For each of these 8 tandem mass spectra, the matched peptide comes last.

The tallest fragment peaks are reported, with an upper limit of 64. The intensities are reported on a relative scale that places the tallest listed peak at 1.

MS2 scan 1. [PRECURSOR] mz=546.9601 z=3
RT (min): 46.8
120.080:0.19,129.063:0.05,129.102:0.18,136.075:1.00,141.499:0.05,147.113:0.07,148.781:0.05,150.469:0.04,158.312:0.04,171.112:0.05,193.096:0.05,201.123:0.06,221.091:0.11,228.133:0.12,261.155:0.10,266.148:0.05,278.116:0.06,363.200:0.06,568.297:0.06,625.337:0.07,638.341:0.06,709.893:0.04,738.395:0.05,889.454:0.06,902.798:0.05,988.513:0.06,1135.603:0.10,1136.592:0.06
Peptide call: YGGILFVNHYLTNK
Assignment confidence: 99%
Runners-up: none found
PTMs: none
Error: +1.2 ppm
Bond coverage: 9 of 13
Peak annotations: 147.113 y1 | 261.155 y2 | 638.341 y5 | 889.454 y7 | 988.513 y8 | 1135.603 y9 | 568.297 y9 2+ | 709.893 y12 2+ | 738.395 y13 2+ | 221.091 b2 | 278.116 b3 | 129.102 y1-H2O | 193.096 a2 | 171.112 int. GI | 228.133 int. GGI | 120.080 imm(F) | 136.075 imm(Y)

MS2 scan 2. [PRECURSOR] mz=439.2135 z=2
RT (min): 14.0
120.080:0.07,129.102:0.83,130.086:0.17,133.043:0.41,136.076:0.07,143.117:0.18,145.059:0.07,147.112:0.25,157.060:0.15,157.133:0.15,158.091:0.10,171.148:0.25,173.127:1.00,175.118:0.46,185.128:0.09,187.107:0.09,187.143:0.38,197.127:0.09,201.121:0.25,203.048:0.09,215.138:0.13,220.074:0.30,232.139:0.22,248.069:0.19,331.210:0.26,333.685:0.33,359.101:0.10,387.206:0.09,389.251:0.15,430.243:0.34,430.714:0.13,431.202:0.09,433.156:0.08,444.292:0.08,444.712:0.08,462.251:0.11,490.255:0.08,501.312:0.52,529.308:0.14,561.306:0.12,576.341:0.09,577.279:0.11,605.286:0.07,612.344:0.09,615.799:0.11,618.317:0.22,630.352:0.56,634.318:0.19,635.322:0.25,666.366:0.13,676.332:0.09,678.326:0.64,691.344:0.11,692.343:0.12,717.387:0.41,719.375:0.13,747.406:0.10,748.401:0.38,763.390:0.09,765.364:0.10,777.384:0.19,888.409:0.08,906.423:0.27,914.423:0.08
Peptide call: C(+57.02)SEGIVGR
Assignment confidence: 99%
Runners-up: none found
PTMs: carbamidomethylation on C1
Error: +0.1 ppm
Bond coverage: 7 of 7
Peak annotations: 175.118 y1 | 232.139 y2 | 331.210 y3 | 444.292 y4 | 501.312 y5 | 630.352 y6 | 717.387 y7 | 248.069 b2 | 158.091 y1-NH3 | 612.344 y6-H2O | 359.101 b3-H2O | 133.043 a1 | 220.074 a2

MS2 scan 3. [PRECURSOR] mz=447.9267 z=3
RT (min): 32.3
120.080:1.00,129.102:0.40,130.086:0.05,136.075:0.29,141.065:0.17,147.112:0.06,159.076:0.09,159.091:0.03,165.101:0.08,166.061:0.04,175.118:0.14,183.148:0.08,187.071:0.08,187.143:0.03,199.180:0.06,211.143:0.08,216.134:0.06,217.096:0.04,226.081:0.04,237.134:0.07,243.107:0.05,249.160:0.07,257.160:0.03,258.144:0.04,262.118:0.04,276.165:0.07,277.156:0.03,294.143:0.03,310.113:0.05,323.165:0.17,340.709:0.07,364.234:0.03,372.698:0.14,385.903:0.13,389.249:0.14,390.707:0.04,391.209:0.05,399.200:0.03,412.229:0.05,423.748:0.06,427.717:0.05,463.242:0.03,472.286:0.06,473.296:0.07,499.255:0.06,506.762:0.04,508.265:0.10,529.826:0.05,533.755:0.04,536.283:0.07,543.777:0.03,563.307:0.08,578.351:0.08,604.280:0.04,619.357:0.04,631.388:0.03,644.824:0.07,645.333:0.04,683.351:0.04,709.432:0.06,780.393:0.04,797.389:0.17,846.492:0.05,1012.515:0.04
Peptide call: ADPIVHALLHQK
Assignment confidence: 90%
Runners-up: none found
PTMs: none
Error: +1.3 ppm
Bond coverage: 6 of 11
Peak annotations: 147.112 y1 | 412.229 y3 | 709.432 y6 | 846.492 y7 | 423.748 y7 2+ | 529.826 y9 2+ | 578.351 y10 2+ | 385.903 y10 3+ | 187.071 b2 | 129.102 y1-H2O | 130.086 y1-NH3 | 257.160 y2-H2O | 258.144 y2-NH3 | 159.076 a2

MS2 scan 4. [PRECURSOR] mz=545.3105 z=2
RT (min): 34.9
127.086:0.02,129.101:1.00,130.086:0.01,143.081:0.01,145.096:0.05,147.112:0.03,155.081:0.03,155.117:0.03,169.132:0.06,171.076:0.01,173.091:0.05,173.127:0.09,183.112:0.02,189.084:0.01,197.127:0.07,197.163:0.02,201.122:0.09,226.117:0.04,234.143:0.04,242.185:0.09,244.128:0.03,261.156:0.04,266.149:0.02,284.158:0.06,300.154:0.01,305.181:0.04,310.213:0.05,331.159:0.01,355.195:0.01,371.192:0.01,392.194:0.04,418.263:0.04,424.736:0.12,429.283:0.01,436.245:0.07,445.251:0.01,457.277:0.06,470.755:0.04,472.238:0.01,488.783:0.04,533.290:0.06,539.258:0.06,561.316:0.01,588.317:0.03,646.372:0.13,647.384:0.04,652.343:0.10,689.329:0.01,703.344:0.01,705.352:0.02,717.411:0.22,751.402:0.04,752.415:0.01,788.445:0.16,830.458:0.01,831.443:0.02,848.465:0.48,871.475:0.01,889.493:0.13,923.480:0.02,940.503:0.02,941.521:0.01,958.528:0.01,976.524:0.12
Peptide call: LSTAALDLASK
Assignment confidence: 99%
Runners-up: none found
PTMs: none
Error: -1.2 ppm
Bond coverage: 10 of 10
Peak annotations: 147.112 y1 | 234.143 y2 | 305.181 y3 | 418.263 y4 | 533.290 y5 | 646.372 y6 | 717.411 y7 | 788.445 y8 | 889.493 y9 | 445.251 y9 2+ | 976.524 y10 | 201.122 b2 | 129.101 y1-H2O | 130.086 y1-NH3 | 871.475 y9-H2O | 436.245 y9-H2O 2+ | 183.112 b2-H2O | 284.158 b3-H2O | 355.195 b4-H2O | 173.127 a2 | 226.117 int. TAA-H2O | 244.128 int. TAA | 300.154 int. ALD | 331.159 int. STAA | 371.192 int. AALD

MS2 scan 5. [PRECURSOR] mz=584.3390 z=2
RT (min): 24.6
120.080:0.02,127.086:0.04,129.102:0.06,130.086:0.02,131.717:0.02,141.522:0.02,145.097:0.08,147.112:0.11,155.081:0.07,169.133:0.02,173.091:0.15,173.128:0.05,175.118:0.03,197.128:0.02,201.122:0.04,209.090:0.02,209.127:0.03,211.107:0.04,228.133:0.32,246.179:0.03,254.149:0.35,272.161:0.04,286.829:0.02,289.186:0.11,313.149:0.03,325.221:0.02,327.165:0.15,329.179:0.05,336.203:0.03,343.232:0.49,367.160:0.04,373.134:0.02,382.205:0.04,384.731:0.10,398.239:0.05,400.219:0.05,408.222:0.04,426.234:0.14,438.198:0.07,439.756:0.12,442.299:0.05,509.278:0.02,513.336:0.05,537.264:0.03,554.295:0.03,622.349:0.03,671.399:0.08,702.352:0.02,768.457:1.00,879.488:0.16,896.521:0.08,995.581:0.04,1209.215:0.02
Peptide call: ATVQPSAAVPVK
Assignment confidence: 99%
Runners-up: none found
PTMs: none
Error: -2.1 ppm
Bond coverage: 9 of 11
Peak annotations: 147.112 y1 | 246.179 y2 | 343.232 y3 | 442.299 y4 | 513.336 y5 | 671.399 y7 | 336.203 y7 2+ | 768.457 y8 | 384.731 y8 2+ | 896.521 y9 | 995.581 y10 | 173.091 b2 | 272.161 b3 | 400.219 b4 | 129.102 y1-H2O | 130.086 y1-NH3 | 325.221 y3-H2O | 879.488 y9-NH3 | 439.756 y9-H2O 2+ | 155.081 b2-H2O | 254.149 b3-H2O | 382.205 b4-H2O | 145.097 a2 | 169.133 int. VP-CO | 173.128 int. TV-CO | 197.128 int. VP | 201.122 int. TV | 228.133 int. VQ | 313.149 int. QPS | 327.165 int. PSAA | 329.179 int. TVQ | 426.234 int. TVQP

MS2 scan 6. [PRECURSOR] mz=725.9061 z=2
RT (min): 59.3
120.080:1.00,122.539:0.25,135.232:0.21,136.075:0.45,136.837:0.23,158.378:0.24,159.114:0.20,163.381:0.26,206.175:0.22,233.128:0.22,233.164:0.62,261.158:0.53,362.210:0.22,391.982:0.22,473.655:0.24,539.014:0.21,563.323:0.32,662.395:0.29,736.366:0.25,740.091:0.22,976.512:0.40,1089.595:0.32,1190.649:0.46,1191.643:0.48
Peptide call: FLTLDQAVFQIR
Assignment confidence: 90%
Runners-up: none found
PTMs: none
Error: -0.2 ppm
Bond coverage: 5 of 11
Peak annotations: 563.323 y4 | 662.395 y5 | 976.512 y8 | 1089.595 y9 | 1190.649 y10 | 261.158 b2 | 362.210 b3 | 233.164 a2 | 120.080 imm(F) | 1191.643 y10 isotope

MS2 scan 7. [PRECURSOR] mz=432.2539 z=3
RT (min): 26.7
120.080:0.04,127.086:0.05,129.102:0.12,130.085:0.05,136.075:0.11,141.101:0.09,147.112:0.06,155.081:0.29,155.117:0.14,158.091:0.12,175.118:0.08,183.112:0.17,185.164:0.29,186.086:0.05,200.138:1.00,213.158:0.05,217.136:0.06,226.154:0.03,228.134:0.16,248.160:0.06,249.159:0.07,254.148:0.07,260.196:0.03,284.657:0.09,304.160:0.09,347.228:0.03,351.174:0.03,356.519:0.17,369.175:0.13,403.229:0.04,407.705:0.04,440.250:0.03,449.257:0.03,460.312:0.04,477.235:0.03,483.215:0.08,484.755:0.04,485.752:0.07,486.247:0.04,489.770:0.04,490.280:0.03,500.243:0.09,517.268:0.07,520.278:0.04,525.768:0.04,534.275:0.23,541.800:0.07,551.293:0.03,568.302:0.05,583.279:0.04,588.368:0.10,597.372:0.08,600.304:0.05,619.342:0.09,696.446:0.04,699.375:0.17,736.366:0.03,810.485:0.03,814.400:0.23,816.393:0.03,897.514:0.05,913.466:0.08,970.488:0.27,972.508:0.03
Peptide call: VLNASNVHLVTK
Assignment confidence: 90%
Runners-up: none found
PTMs: none
Error: -0.5 ppm
Bond coverage: 9 of 11
Peak annotations: 147.112 y1 | 248.160 y2 | 347.228 y3 | 460.312 y4 | 597.372 y5 | 696.446 y6 | 810.485 y7 | 897.514 y8 | 449.257 y8 2+ | 541.800 y10 2+ | 213.158 b2 | 129.102 y1-H2O | 130.085 y1-NH3 | 440.250 y8-H2O 2+ | 185.164 a2

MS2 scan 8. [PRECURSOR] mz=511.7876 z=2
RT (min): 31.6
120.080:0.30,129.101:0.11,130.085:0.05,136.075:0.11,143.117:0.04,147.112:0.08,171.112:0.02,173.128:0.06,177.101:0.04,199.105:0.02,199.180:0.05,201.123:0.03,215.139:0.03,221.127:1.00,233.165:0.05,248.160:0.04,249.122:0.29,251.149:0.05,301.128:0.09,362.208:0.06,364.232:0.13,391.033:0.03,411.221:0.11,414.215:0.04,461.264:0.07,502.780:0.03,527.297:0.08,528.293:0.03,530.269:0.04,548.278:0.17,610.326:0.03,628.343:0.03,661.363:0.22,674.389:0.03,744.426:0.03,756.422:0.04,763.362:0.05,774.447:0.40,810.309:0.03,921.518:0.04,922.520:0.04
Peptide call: TFLLHYTK
Assignment confidence: 99%
Runners-up: none found
PTMs: none
Error: +1.0 ppm
Bond coverage: 7 of 7
Peak annotations: 147.112 y1 | 248.160 y2 | 411.221 y3 | 548.278 y4 | 661.363 y5 | 774.447 y6 | 921.518 y7 | 461.264 y7 2+ | 249.122 b2 | 362.208 b3 | 129.101 y1-H2O | 130.085 y1-NH3 | 530.269 y4-H2O | 221.127 a2 | 502.780 precursor-H2O 2+ | 251.149 int. LH | 301.128 int. HY | 364.232 int. LLH | 414.215 int. LHY | 527.297 int. LLHY | 120.080 imm(F) | 136.075 imm(Y) | 922.520 y7 isotope

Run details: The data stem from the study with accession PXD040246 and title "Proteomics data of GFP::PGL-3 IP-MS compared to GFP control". Taxonomy: Caenorhabditis elegans. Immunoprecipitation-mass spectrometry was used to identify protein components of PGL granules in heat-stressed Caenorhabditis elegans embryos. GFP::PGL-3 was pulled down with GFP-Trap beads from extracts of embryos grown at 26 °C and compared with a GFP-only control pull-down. The protein sample was treated with trypsin for digestion. Spectra were recorded on Orbitrap Exploris 480 using HCD fragmentation.